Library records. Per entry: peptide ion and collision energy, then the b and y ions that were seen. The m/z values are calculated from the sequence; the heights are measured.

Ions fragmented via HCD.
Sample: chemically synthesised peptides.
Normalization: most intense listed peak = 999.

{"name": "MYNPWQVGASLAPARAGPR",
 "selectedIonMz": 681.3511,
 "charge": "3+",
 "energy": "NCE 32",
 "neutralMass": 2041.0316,
 "MZ": [175.119, 295.111, 329.193, 362.714, 398.233, 400.230, 409.154, 454.775, 498.291, 533.809, 562.320, 611.854, 675.884, 724.421, 768.923, 795.458, 817.450, 857.430, 874.471, 908.542, 956.003, 1066.612, 1123.633, 1222.702],
 "rel_int": [24, 135, 8, 15, 13, 12, 89, 12, 29, 25, 333, 310, 409, 18, 210, 12, 999, 8, 319, 8, 69, 12, 15, 13],
 "assignment": ["y1", "b2", "y3", "y7++", "y8++", "y4", "b3", "y9++", "y10++", "y11++", "y12++", "y13++", "y14++", "y7", "y15++", "y8", "y16++", "b16++", "y17++", "y9", "y18++", "y11", "y12", "y13"]}

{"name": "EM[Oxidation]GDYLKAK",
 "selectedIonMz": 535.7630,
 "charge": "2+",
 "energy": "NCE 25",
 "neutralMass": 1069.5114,
 "MZ": [147.113, 218.150, 277.085, 346.245, 397.724, 449.134, 459.329, 471.242, 622.392, 725.281, 737.419, 794.441, 924.413],
 "rel_int": [757, 550, 241, 518, 84, 79, 189, 407, 357, 80, 61, 999, 162],
 "assignment": ["y1", "y2", "b2", "y3", "y7++", "b4", "y4", "y8++", "y5", "b6", "y6", "y7", "b8"]}

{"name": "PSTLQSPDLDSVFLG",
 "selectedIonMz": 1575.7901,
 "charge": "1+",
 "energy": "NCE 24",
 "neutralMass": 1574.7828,
 "MZ": [527.282, 614.314, 826.394, 939.478, 962.483, 1049.515, 1054.505, 1141.537, 1177.573, 1240.606, 1290.658, 1387.674, 1391.705, 1500.758],
 "rel_int": [104, 178, 325, 266, 644, 377, 659, 173, 158, 886, 76, 572, 53, 999],
 "assignment": ["b5", "b6", "b8", "b9", "y9", "y10", "b10", "b11", "y11", "b12", "y12", "b13", "y13", "b14"]}

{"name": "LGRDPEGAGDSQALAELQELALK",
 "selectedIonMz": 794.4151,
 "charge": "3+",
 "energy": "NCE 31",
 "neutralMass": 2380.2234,
 "MZ": [147.113, 171.113, 260.197, 331.234, 442.241, 444.318, 484.725, 528.241, 573.361, 592.271, 627.789, 668.336, 701.419, 725.358, 784.371, 796.395, 814.503, 853.416, 857.455, 921.976, 943.546, 969.464, 1014.583, 1055.475, 1127.667, 1198.704, 1254.571],
 "rel_int": [454, 165, 260, 313, 287, 174, 422, 334, 264, 454, 999, 322, 315, 171, 129, 387, 336, 180, 148, 114, 583, 242, 863, 174, 502, 350, 233],
 "assignment": ["y1", "b2", "y2", "y3", "b4", "y4", "b10++", "b11++", "y5", "b12++", "b13++", "b6", "y6", "b7", "b16++", "b8", "y7", "b9", "y17++", "y18++", "y8", "b19++", "y9", "b11", "y10", "y11", "b13"]}

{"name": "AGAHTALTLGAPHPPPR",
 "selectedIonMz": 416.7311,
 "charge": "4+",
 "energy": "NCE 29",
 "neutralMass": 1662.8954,
 "MZ": [129.066, 175.119, 233.642, 272.172, 302.172, 311.669, 314.515, 337.162, 348.198, 350.698, 362.193, 369.224, 386.217, 414.727, 438.210, 466.277, 471.269, 488.941, 509.247, 521.793, 531.627, 603.336, 622.331, 664.378, 700.389, 723.378, 771.426, 828.448, 893.484, 941.532],
 "rel_int": [20, 31, 122, 44, 89, 9, 13, 38, 14, 250, 31, 130, 30, 457, 54, 999, 288, 13, 166, 123, 19, 75, 154, 6, 132, 82, 11, 76, 9, 7],
 "assignment": ["b2", "y1", "y4++", "y2", "y5++", "b7++", "y9+++", "b4", "y10+++", "y6++", "b8++", "y3", "y7++", "y8++", "b5", "y4", "y9++", "y14+++", "b6", "y10++", "y16+++", "y5", "b7", "y13++", "y6", "b8", "y7", "y8", "b10", "y9"]}

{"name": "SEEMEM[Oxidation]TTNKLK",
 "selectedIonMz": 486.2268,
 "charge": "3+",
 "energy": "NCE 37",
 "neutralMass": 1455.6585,
 "MZ": [147.113, 217.082, 260.197, 346.124, 352.719, 388.292, 426.236, 490.758, 502.335, 556.278, 603.382, 620.799, 704.430, 851.466, 980.508],
 "rel_int": [759, 999, 408, 187, 37, 237, 97, 99, 322, 161, 467, 26, 581, 211, 177],
 "assignment": ["y1", "b2", "y2", "b3", "y6++", "y3", "y7++", "y8++", "y4", "y9++", "y5", "y10++", "y6", "y7", "y8"]}

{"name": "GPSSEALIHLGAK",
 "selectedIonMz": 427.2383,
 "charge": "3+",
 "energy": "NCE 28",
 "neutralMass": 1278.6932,
 "MZ": [147.113, 155.081, 218.150, 242.114, 263.161, 275.171, 319.703, 329.146, 376.245, 388.255, 411.763, 446.730, 476.285, 519.801, 525.314, 529.225, 563.317, 638.398, 642.309, 751.482, 822.520, 951.562, 1038.594],
 "rel_int": [211, 512, 32, 118, 123, 172, 98, 26, 90, 277, 301, 23, 208, 475, 563, 23, 999, 509, 40, 350, 381, 128, 27],
 "assignment": ["y1", "b2", "y2", "b3", "y5++", "y3", "y6++", "b4", "y7++", "y4", "y8++", "b9++", "y9++", "y10++", "y5", "b6", "y11++", "y6", "b7", "y7", "y8", "y9", "y10"]}

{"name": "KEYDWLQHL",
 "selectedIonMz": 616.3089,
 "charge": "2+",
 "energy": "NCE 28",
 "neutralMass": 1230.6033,
 "MZ": [132.102, 258.145, 269.161, 397.219, 421.208, 510.303, 536.235, 550.762, 696.383, 722.314, 811.410, 835.398, 963.457, 974.473, 1100.516, 1103.516],
 "rel_int": [21, 116, 999, 181, 91, 150, 289, 539, 376, 143, 214, 204, 701, 708, 43, 531],
 "assignment": ["y1", "b2", "y2", "y3", "b3", "y4", "b4", "b8++", "y5", "b5", "y6", "b6", "b7", "y7", "b8", "y8"]}

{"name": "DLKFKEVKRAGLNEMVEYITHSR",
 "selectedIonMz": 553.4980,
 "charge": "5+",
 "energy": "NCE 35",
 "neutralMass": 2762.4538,
 "MZ": [175.119, 200.109, 205.119, 229.118, 250.632, 262.151, 307.174, 335.510, 357.213, 379.190, 381.213, 388.706, 399.210, 424.919, 430.747, 453.227, 462.614, 500.258, 500.628, 502.762, 504.282, 543.642, 568.282, 572.846, 587.322, 613.342, 620.345, 632.377, 632.803, 635.332, 636.875, 663.359, 668.355, 693.417, 711.369, 750.438, 754.067, 761.419, 776.405, 814.960, 880.480, 888.446, 905.448, 930.014, 994.535, 1004.516, 1076.067],
 "rel_int": [183, 170, 13, 283, 263, 230, 127, 27, 31, 17, 32, 247, 400, 15, 6, 204, 39, 999, 95, 253, 83, 241, 83, 14, 121, 282, 62, 22, 18, 34, 61, 58, 12, 62, 16, 116, 9, 24, 180, 215, 165, 12, 112, 53, 89, 21, 10],
 "assignment": ["y1", "y3++", "y5+++", "b2", "y4++", "y2", "y5++", "y8+++", "b3", "y9+++", "b6++", "y6++", "y3", "b11+++", "b7++", "y7++", "b12+++", "y4", "b13+++", "y8++", "b4", "b14+++", "y9++", "b9++", "b15+++", "y5", "b16+++", "b5", "y10++", "y16+++", "b11++", "b17+++", "y17+++", "b12++", "y18+++", "b13++", "y19+++", "b6", "y6", "b14++", "b15++", "y15++", "y7", "b16++", "b17++", "y8", "b18++"]}

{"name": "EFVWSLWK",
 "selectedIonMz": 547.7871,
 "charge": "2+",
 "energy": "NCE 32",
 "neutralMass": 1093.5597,
 "MZ": [147.113, 277.118, 333.192, 360.197, 376.187, 409.732, 446.276, 533.308, 562.266, 719.388, 818.456, 965.524],
 "rel_int": [148, 253, 496, 23, 29, 25, 165, 752, 5, 999, 399, 21],
 "assignment": ["y1", "b2", "y2", "y5++", "b3", "y6++", "y3", "y4", "b4", "y5", "y6", "y7"]}

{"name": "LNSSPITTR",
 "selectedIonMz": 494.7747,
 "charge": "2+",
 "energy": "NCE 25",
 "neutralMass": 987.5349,
 "MZ": [175.119, 228.134, 276.167, 294.179, 315.166, 337.695, 377.214, 381.211, 402.198, 438.233, 490.298, 499.251, 587.351, 612.335, 674.383, 713.383, 761.415, 875.458],
 "rel_int": [26, 649, 29, 215, 129, 21, 93, 11, 54, 42, 46, 5, 999, 5, 255, 2, 824, 173],
 "assignment": ["y1", "b2", "y2", "y5++", "b3", "y6++", "y3", "y7++", "b4", "y8++", "y4", "b5", "y5", "b6", "y6", "b7", "y7", "y8"]}

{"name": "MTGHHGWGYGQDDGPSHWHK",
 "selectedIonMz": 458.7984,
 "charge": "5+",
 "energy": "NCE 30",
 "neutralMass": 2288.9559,
 "MZ": [147.113, 233.095, 284.172, 347.675, 396.201, 424.712, 427.176, 432.682, 470.251, 482.225, 514.214, 539.739, 542.725, 606.754, 607.310, 621.256, 632.279, 694.342, 791.395, 848.416, 864.357],
 "rel_int": [491, 43, 264, 44, 345, 948, 48, 999, 199, 404, 351, 521, 397, 47, 134, 46, 186, 149, 52, 44, 250],
 "assignment": ["y1", "b2", "y2", "y5++", "y6++", "y7++", "b4", "b8++", "y3", "y8++", "b9++", "y9++", "b10++", "b11++", "y4", "b6", "y11++", "y5", "y6", "y7", "b8"]}

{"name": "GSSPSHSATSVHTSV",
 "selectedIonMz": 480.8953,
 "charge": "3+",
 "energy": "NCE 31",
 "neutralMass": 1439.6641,
 "MZ": [118.086, 145.061, 205.118, 306.166, 315.166, 329.146, 365.690, 443.225, 513.254, 542.293, 556.770, 568.260, 605.297, 629.325, 648.813, 711.306, 730.373, 801.410, 888.442, 1025.501, 1112.533],
 "rel_int": [100, 429, 236, 307, 50, 20, 74, 533, 523, 177, 284, 41, 999, 480, 586, 19, 427, 225, 359, 84, 84],
 "assignment": ["y1", "b2", "y2", "y3", "y6++", "b4", "y7++", "y4", "y10++", "y5", "y11++", "b12++", "y12++", "y6", "y13++", "b8", "y7", "y8", "y9", "y10", "y11"]}

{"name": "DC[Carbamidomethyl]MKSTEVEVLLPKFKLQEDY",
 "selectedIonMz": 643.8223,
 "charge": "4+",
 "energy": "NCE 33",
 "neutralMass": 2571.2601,
 "MZ": [182.081, 276.065, 297.108, 362.144, 407.105, 426.151, 426.665, 476.199, 535.200, 535.779, 540.720, 544.277, 554.209, 574.322, 584.306, 590.255, 622.232, 640.848, 667.293, 697.390, 722.728, 723.280, 746.924, 759.394, 766.408, 795.388, 797.736, 811.445, 852.323, 860.980, 925.501, 942.457, 951.391, 976.025, 1019.541, 1070.552, 1080.434, 1167.604, 1179.502, 1280.688],
 "rel_int": [653, 857, 204, 39, 192, 66, 141, 39, 62, 60, 121, 18, 63, 19, 999, 54, 121, 339, 45, 346, 60, 128, 344, 19, 97, 93, 23, 572, 556, 203, 52, 134, 101, 22, 86, 64, 78, 584, 22, 33],
 "assignment": ["y1", "b2", "y2", "b6++", "b3", "y3", "b7++", "b8++", "b4", "y8++", "b9++", "b14+++", "y4", "y14+++", "y9++", "b10++", "b5", "y10++", "y5", "y11++", "y18+++", "b6", "y12++", "b19+++", "y19+++", "y6", "b20+++", "y13++", "b7", "y14++", "y15++", "y7", "b8", "y16++", "y17++", "y8", "b9", "y9", "b10", "y10"]}